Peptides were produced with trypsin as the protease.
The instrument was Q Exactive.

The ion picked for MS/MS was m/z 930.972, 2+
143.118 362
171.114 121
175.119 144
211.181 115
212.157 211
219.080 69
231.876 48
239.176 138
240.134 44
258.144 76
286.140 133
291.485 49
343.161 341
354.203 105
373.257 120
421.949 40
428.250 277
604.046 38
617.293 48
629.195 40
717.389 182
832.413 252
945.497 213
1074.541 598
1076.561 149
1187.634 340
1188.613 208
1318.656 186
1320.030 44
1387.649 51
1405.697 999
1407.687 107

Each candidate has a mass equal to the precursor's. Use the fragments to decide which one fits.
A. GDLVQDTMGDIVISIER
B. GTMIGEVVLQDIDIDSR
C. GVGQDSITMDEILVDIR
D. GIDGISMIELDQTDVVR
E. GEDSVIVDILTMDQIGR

D fits best.

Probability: 0.99
Fragment annotation: 143.118 [a2]; 171.114 [b2]; 175.119 [y1]; 219.080 [internal SM]; 258.144 [a3]; 286.140 [b3]; 343.161 [b4]; 373.257 [y3]; 717.389 [y6]; 832.413 [y7]; 945.497 [y8]; 1074.541 [y9]; 1187.634 [y10]; 1318.656 [y11]; 1405.697 [y12]